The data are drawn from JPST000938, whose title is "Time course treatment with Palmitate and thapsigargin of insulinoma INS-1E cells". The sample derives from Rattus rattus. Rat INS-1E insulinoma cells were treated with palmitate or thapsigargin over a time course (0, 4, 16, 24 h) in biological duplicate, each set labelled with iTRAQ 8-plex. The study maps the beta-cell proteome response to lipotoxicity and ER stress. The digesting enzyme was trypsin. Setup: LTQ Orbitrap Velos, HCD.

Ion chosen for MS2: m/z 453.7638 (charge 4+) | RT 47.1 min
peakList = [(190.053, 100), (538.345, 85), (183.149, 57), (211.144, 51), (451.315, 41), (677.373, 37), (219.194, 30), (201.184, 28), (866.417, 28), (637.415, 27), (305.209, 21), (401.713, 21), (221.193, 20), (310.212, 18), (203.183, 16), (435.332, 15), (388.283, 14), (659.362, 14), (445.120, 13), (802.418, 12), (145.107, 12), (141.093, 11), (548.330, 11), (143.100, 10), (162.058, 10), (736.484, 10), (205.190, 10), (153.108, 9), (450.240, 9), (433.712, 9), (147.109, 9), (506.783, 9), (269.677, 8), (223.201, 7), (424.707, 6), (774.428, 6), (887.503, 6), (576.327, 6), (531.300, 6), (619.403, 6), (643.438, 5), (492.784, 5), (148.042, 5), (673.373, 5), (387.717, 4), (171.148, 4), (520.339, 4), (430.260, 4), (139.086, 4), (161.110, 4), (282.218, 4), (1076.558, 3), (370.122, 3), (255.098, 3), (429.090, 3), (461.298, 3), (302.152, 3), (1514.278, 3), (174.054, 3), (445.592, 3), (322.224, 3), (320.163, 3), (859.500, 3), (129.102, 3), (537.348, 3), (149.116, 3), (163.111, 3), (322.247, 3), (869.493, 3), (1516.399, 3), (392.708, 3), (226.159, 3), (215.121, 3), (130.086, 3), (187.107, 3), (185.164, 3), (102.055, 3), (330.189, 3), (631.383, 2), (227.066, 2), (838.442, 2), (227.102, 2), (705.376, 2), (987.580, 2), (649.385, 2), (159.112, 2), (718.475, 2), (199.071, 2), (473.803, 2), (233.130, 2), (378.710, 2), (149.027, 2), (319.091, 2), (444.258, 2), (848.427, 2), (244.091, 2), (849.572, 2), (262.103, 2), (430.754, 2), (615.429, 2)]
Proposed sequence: (ac)-M(ox)EDK(itraq8)PLVVSK(itraq8)
Probability correct: 99%
Modifications: acetylation on the N-terminus, oxidation on M1, an iTRAQ 8-plex tag on K4 and an iTRAQ 8-plex tag on K10; Elemental formula: C66[13C]14H138N18[15N]2O24S; Error: -3.5 ppm; Cleavages seen: 8 of 9; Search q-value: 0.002; Protein match: RCG42703, isoform CRA_a (Psmg3, A6K1T8); Location: 1-10; Precursor neutral mass: 1811.026 Da; Order taken from the database: D3-K4
Annotation: {"immonium E": 102.06, "a1": 162.06, "b1": 190.05, "y1^2": 226.16, "b2-64": 255.10, "y2^2": 269.68, "intact tag": 305.21, "y3-18^2": 310.21, "b2": 319.09, "b3-64": 370.12, "b4-18^2": 424.71, "b4^2": 433.71, "y1": 451.32, "y6^2": 473.80, "y2-18": 520.34, "y2": 538.35, "y3-18": 619.40, "y3": 637.42, "internal K(itraq8)PL": 643.44, "internal EDK(itraq8)-18": 659.36, "internal EDK(itraq8)": 677.37, "y4-18": 718.48, "y4": 736.48, "internal EDK(itraq8)P": 774.43, "b4-64": 802.42, "y5": 849.57, "b4": 866.42, "b6": 1076.56}